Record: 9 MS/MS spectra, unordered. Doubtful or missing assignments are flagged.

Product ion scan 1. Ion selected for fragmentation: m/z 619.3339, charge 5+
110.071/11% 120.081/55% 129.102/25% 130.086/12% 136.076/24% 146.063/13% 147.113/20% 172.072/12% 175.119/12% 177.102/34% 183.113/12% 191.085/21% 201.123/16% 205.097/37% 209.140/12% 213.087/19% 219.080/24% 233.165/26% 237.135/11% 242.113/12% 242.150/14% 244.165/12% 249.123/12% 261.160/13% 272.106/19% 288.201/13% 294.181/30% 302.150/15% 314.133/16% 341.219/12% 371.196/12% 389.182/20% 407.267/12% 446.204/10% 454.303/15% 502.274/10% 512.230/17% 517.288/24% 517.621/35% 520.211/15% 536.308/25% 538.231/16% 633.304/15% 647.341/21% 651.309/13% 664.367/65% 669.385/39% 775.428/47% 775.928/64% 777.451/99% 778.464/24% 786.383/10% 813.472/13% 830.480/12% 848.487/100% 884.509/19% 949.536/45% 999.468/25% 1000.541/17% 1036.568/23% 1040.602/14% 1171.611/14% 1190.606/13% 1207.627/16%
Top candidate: AVC[+57.0215]DIPPRGLKM[+15.9949]AVTFIGNSTAIQELFK [90%]
Modified residues: carbamidomethylation on C3 and oxidation on M12
Elemental formula: C138H226N36O40S2
Precursor error: +4.3 ppm
Explained intensity: 49%
Fragment annotation:
| m/z | ion |
|---|---|
| 120.081 | F immonium |
| 129.102 | y_1-H2O |
| 130.086 | y_1-NH3 |
| 147.113 | y_1 |
| 172.072 | int GN |
| 183.113 | int VT-H2O |
| 191.085 | int M[+15.9949]A-CO |
| 201.123 | int VT |
| 219.080 | int M[+15.9949]A |
| 233.165 | int FI-CO |
| 242.150 | int IQ |
| 249.123 | int TF |
| 261.160 | int FI |
| 294.181 | y_2 |
| 407.267 | y_3 |
| 536.308 | y_4 |
| 647.341 | y_5-NH3 |
| 664.367 | y_5 |
| 777.451 | y_6 |
| 830.480 | y_7-H2O |
| 848.487 | y_7 |
| 949.536 | y_8 |
| 1036.568 | y_9 |
| 1190.606 | y_11-NH3 |
| 1207.627 | y_11 |

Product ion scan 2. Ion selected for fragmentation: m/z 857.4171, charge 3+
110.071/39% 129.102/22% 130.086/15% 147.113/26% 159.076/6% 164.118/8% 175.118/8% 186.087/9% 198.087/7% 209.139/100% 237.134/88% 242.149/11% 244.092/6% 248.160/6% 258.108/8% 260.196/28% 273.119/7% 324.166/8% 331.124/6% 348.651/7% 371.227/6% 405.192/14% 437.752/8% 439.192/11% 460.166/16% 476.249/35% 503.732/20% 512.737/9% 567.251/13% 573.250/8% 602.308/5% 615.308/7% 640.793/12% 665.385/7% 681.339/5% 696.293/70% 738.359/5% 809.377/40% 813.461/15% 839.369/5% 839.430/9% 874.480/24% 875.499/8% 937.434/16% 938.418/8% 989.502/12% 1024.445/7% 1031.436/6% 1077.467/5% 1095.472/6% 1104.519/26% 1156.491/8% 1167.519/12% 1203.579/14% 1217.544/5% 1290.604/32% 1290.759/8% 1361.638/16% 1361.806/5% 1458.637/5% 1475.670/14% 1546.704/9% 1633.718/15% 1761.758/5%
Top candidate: HVSDQELQSANASVDDSRLEELK [99%]
Modified residues: none
Elemental formula: C105H172N32O43
Precursor error: +1.5 ppm
Explained intensity: 63%
Fragment annotation:
| m/z | ion |
|---|---|
| 110.071 | H immonium |
| 129.102 | y_1-H2O |
| 130.086 | y_1-NH3 |
| 147.113 | y_1 |
| 159.076 | int SA |
| 186.087 | int AN |
| 209.139 | a_2 |
| 237.134 | b_2 |
| 242.149 | int LQ |
| 244.092 | int DQ |
| 258.108 | int QE |
| 260.196 | y_2 |
| 273.119 | int SAN |
| 324.166 | b_3 |
| 331.124 | int SDQ |
| 348.651 | b_6++ |
| 371.227 | y_3-H2O |
| 405.192 | b_7++ |
| 437.752 | y_7++ |
| 439.192 | b_4 |
| 460.166 | int SDQE |
| 503.732 | b_9-H2O++ |
| 512.737 | b_9++ |
| 567.251 | b_5 |
| 602.308 | y_10++ |
| 640.793 | b_12++ |
| 696.293 | b_6 |
| 809.377 | b_7 |
| 937.434 | b_8 |

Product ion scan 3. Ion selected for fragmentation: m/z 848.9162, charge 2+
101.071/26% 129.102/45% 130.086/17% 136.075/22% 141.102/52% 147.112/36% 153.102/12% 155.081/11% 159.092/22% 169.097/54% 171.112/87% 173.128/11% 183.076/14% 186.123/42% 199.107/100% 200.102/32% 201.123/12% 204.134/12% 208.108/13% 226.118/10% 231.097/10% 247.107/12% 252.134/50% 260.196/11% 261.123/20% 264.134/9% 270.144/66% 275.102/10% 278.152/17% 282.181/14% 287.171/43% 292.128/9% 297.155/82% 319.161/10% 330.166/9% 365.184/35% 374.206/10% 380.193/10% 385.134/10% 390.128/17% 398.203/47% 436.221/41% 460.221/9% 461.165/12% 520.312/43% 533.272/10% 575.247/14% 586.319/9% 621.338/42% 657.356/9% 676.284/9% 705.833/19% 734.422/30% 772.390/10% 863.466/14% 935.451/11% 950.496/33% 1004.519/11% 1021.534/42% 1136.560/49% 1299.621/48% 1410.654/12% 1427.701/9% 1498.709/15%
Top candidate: TPAQYDASELKASMKG [99%]
Modified residues: none
Elemental formula: C72H117N19O26S
Precursor error: +2.4 ppm
Explained intensity: 66%
Fragment annotation:
| m/z | ion |
|---|---|
| 101.071 | Q immonium |
| 136.075 | Y immonium |
| 141.102 | int PA-CO |
| 169.097 | int PA |
| 171.112 | a_2 |
| 186.123 | y_2-H2O |
| 199.107 | b_2 |
| 200.102 | int AQ |
| 204.134 | y_2 |
| 252.134 | b_3-H2O |
| 264.134 | int QY-CO |
| 270.144 | b_3 |
| 287.171 | int KAS |
| 292.128 | int QY |
| 297.155 | int PAQ |
| 330.166 | int SEL |
| 380.193 | b_4-H2O |
| 398.203 | b_4 |
| 460.221 | int PAQY |
| 575.247 | int PAQYD |
| 621.338 | y_6 |
| 705.833 | y_13-NH3++ |
| 734.422 | y_7 |
| 863.466 | y_8 |
| 950.496 | y_9 |
| 1021.534 | y_10 |
| 1136.560 | y_11 |
| 1299.621 | y_12 |
| 1410.654 | y_13-NH3 |
| 1498.709 | y_14 |

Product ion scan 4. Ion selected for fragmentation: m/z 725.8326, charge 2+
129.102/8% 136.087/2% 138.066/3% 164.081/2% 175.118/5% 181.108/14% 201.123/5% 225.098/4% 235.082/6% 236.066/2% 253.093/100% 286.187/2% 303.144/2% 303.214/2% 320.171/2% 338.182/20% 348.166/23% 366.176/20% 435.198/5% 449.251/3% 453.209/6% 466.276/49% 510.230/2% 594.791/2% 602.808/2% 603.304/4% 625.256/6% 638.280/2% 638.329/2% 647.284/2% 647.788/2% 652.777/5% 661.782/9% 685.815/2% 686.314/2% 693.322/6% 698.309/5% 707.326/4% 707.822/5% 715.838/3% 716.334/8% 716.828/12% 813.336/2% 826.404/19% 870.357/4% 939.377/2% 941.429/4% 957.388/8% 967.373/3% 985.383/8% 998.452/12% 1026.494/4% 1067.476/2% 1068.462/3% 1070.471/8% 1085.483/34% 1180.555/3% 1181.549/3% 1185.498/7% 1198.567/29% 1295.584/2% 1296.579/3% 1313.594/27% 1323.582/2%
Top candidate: HDISGDTSGDYRK [99%]
Modified residues: none
Elemental formula: C59H91N19O24
Precursor error: +1.5 ppm
Explained intensity: 80%
Fragment annotation:
| m/z | ion |
|---|---|
| 129.102 | y_1-H2O |
| 201.123 | int IS |
| 225.098 | a_2 |
| 235.082 | b_2-H2O |
| 253.093 | b_2 |
| 286.187 | y_2-NH3 |
| 303.214 | y_2 |
| 320.171 | int YR |
| 338.182 | a_3 |
| 348.166 | b_3-H2O |
| 366.176 | b_3 |
| 435.198 | b_4-H2O |
| 449.251 | y_3-NH3 |
| 453.209 | b_4 |
| 466.276 | y_3 |
| 510.230 | b_5 |
| 625.256 | b_6 |
| 638.329 | y_5 |
| 652.777 | b_12++ |
| 716.828 | parent-H2O++ |
| 813.336 | b_8 |
| 826.404 | y_7 |
| 870.357 | b_9 |
| 941.429 | y_8 |
| 957.388 | a_10 |
| 967.373 | b_10-H2O |
| 985.383 | b_10 |
| 998.452 | y_9 |
| 1067.476 | y_10-H2O |
| 1068.462 | y_10-NH3 |
| 1085.483 | y_10 |
| 1180.555 | y_11-H2O |
| 1181.549 | y_11-NH3 |
| 1198.567 | y_11 |
| 1295.584 | y_12-H2O |
| 1296.579 | y_12-NH3 |
| 1313.594 | y_12 |

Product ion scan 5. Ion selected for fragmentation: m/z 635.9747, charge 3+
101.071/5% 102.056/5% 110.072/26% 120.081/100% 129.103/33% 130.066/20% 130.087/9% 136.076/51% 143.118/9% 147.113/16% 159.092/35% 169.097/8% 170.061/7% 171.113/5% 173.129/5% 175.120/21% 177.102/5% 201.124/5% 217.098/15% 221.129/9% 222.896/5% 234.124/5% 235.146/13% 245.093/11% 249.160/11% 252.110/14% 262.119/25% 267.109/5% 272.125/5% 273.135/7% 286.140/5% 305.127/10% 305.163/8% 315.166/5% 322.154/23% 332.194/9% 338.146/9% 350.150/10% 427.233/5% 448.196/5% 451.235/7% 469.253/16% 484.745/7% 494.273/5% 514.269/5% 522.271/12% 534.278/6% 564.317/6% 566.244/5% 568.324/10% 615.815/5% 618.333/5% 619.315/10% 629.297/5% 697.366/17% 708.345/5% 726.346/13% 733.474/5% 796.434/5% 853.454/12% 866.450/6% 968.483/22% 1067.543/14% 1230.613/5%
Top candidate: VQ[+0.9840]FNWYVDGVEVHNAK [65%]; else VQFN[+0.9840]WYVDGVEVHNAK [30%]
The site of the modification is ambiguous.
Fragment annotation for the first candidate:
| m/z | ion |
|---|---|
| 102.056 | E immonium |
| 110.072 | H immonium |
| 120.081 | F immonium |
| 129.103 | y_1-H2O |
| 130.087 | y_1-NH3 |
| 136.076 | Y immonium |
| 147.113 | y_1 |
| 159.092 | W immonium |
| 201.124 | a_2 |
| 234.124 | int FN-CO |
| 252.110 | int HN |
| 262.119 | int FN |
| 272.125 | int VDG |
| 286.140 | int GVE |
| 315.166 | y_3-NH3 |
| 322.154 | int WY-CO |
| 332.194 | y_3 |
| 350.150 | int WY |
| 427.233 | y_8++ |
| 448.196 | int FNW |
| 469.253 | y_4 |
| 484.745 | y_9++ |
| 534.278 | y_10++ |
| 568.324 | y_5 |
| 615.815 | y_11++ |
| 697.366 | y_6 |
| 796.434 | y_7 |
| 853.454 | y_8 |
| 968.483 | y_9 |
| 1067.543 | y_10 |
| 1230.613 | y_11 |

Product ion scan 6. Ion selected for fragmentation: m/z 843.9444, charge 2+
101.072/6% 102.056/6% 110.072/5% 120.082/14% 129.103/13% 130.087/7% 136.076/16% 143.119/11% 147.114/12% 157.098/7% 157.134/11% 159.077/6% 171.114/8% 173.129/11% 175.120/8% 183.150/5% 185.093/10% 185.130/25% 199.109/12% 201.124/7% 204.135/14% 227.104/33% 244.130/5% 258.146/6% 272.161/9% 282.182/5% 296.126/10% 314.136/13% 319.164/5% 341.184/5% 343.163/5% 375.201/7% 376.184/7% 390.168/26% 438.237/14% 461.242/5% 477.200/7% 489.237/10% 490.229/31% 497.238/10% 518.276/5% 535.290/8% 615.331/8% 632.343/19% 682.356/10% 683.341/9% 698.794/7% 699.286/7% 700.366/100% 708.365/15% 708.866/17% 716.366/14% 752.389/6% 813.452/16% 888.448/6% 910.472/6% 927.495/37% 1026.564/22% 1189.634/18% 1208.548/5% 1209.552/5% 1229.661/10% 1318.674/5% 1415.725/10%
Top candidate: LASPEYVNLPINGN[+0.9840]GK [95%]; else LASPEYVNLPIN[+0.9840]GNGK [5%]
The site of the modification is ambiguous.
Modified residues: deamidation on N14
Elemental formula: C75H119N19O25
Precursor error: +7.0 ppm
Explained intensity: 72%
Fragment annotation for the first candidate:
| m/z | ion |
|---|---|
| 102.056 | E immonium |
| 129.103 | y_1-H2O |
| 130.087 | y_1-NH3 |
| 136.076 | Y immonium |
| 147.114 | y_1 |
| 157.098 | int SP-CO |
| 157.134 | a_2 |
| 159.077 | int AS |
| 185.093 | int SP |
| 185.130 | b_2 |
| 199.109 | int PE-CO |
| 204.135 | y_2 |
| 227.104 | int PE |
| 272.161 | b_3 |
| 296.126 | int SPE-H2O |
| 314.136 | int SPE |
| 319.164 | y_3 |
| 376.184 | y_4 |
| 390.168 | int PEY |
| 477.200 | int SPEY |
| 489.237 | int PEYV |
| 490.229 | y_5 |
| 497.238 | int PINGN[+0.9840] |
| 683.341 | y_7-NH3 |
| 700.366 | y_7 |
| 708.365 | y_13++ |
| 708.866 | y_13++ 13C |
| 716.366 | int PEYVNL |
| 813.452 | y_8 |
| 910.472 | y_9-NH3 |
| 927.495 | y_9 |
| 1026.564 | y_10 |
| 1189.634 | y_11 |
| 1318.674 | y_12 |
| 1415.725 | y_13 |

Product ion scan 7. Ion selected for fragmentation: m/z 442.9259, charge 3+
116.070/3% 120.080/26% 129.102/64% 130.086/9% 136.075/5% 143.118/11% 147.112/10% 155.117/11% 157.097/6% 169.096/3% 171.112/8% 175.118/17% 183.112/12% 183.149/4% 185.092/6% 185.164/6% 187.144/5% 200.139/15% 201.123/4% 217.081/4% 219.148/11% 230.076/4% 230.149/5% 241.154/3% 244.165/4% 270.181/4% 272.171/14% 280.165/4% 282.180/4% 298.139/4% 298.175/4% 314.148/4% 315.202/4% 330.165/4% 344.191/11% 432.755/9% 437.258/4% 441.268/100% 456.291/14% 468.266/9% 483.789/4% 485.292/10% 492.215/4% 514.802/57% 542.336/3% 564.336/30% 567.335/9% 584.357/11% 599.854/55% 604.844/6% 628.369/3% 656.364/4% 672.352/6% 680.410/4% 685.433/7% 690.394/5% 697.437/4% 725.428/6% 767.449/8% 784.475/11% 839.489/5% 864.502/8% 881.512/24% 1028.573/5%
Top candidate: QAVFPSIVGRPR [99%]
Modified residues: none
Elemental formula: C60H99N19O15
Precursor error: -0.7 ppm
Explained intensity: 68%
Fragment annotation:
| m/z | ion |
|---|---|
| 120.080 | F immonium |
| 129.102 | int VG-CO |
| 143.118 | int AV-CO |
| 157.097 | int VG |
| 171.112 | int AV |
| 175.118 | y_1 |
| 183.112 | int SI-H2O |
| 185.092 | int PS |
| 201.123 | int SI |
| 270.181 | int IVG |
| 272.171 | y_2 |
| 280.165 | int PSI-H2O |
| 298.175 | int PSI |
| 432.755 | y_8-NH3++ |
| 441.268 | y_8++ |
| 468.266 | y_4-NH3 |
| 485.292 | y_4 |
| 514.802 | y_9++ |
| 564.336 | y_10++ |
| 567.335 | y_5-NH3 |
| 584.357 | y_5 |
| 599.854 | y_11++ |
| 767.449 | y_7-NH3 |
| 784.475 | y_7 |
| 864.502 | y_8-NH3 |

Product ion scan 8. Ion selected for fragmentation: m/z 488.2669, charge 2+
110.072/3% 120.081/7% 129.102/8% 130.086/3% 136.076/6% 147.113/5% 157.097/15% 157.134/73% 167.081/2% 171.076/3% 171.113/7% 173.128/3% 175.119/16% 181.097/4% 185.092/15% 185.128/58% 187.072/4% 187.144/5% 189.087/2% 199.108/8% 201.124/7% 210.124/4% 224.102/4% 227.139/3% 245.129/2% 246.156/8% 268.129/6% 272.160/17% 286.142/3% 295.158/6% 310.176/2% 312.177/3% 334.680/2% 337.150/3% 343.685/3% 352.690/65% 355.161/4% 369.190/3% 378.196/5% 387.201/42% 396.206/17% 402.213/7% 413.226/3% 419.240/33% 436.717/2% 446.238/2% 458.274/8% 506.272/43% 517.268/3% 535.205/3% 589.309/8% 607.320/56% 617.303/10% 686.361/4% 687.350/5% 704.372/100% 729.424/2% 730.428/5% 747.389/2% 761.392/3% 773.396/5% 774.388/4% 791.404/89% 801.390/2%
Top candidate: ALSPTSPFR [99%]
Modified residues: none
Elemental formula: C44H70N12O13
Precursor error: +0.7 ppm
Explained intensity: 86%
Fragment annotation:
| m/z | ion |
|---|---|
| 120.081 | F immonium |
| 157.097 | int SP-CO |
| 157.134 | a_2 |
| 167.081 | int SP-H2O |
| 171.076 | int TS-H2O |
| 171.113 | int PT-CO |
| 173.128 | int LS-CO |
| 175.119 | y_1 |
| 181.097 | int PT-H2O |
| 185.092 | int SP |
| 185.128 | b_2 |
| 189.087 | int TS |
| 199.108 | int PT |
| 201.124 | int LS |
| 245.129 | y_4-NH3++ |
| 268.129 | int SPT-H2O |
| 272.160 | b_3 |
| 286.142 | int SPT |
| 295.158 | y_5-H2O++ |
| 343.685 | y_6-H2O++ |
| 352.690 | y_6++ |
| 387.201 | y_7-H2O++ |
| 396.206 | y_7++ |
| 402.213 | y_3-NH3 |
| 419.240 | y_3 |
| 506.272 | y_4 |
| 589.309 | y_5-H2O |
| 607.320 | y_5 |
| 686.361 | y_6-H2O |
| 687.350 | y_6-NH3 |
| 704.372 | y_6 |
| 773.396 | y_7-H2O |
| 791.404 | y_7 |

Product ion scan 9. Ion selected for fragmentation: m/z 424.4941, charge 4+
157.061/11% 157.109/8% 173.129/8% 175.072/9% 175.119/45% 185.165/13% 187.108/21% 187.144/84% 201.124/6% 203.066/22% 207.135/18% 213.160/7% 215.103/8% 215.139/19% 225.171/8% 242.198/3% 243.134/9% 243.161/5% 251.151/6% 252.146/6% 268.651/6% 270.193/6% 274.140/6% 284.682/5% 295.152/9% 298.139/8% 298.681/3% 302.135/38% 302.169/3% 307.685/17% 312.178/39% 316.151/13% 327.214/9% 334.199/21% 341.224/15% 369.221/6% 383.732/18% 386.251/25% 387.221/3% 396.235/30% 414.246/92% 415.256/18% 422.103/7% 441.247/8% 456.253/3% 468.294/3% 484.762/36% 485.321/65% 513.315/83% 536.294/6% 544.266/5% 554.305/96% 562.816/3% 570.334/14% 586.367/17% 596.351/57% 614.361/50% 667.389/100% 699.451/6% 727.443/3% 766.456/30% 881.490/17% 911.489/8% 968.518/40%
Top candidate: RIGSVTISDVLEIHR [99%]
Modified residues: none
Elemental formula: C73H127N23O23
Precursor error: -0.1 ppm
Explained intensity: 90%
Fragment annotation:
| m/z | ion |
|---|---|
| 157.109 | y_1-H2O |
| 173.129 | int VT-CO |
| 175.072 | int SD-CO |
| 175.119 | y_1 |
| 185.165 | int VL-CO |
| 187.108 | int SV |
| 187.144 | int TI-CO |
| 201.124 | int VT |
| 203.066 | int SD |
| 213.160 | int VL |
| 215.103 | int DV |
| 215.139 | int TI |
| 242.198 | a_2 |
| 243.134 | int LE |
| 251.151 | int IH |
| 268.651 | y_4-H2O++ |
| 270.193 | b_2 |
| 295.152 | y_2-NH3 |
| 298.139 | int ISD-H2O |
| 298.681 | b_6-H2O++ |
| 302.135 | int SDV |
| 302.169 | int TIS |
| 307.685 | b_6++ |
| 312.178 | y_2 |
| 316.151 | int ISD |
| 327.214 | b_3 |
| 334.199 | y_5++ |
| 383.732 | y_6++ |
| 386.251 | a_4 |
| 396.235 | b_4-H2O |
| 414.246 | b_4 |
| 441.247 | y_7++ |
| 456.253 | b_9-H2O++ |
| 484.762 | y_8++ |
| 485.321 | a_5 |
| 513.315 | b_5 |
| 536.294 | y_4-H2O |
| 554.305 | y_4 |
| 562.816 | b_11-NH3++ |
| 586.367 | a_6 |
| 596.351 | b_6-H2O |
| 614.361 | b_6 |
| 667.389 | y_5 |
| 699.451 | a_7 |
| 727.443 | b_7 |
| 766.456 | y_6 |
| 881.490 | y_7 |
| 911.489 | b_9-H2O |
| 968.518 | y_8 |

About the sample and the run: Material from Homo sapiens was analysed. The spectra were recorded with HCD fragmentation.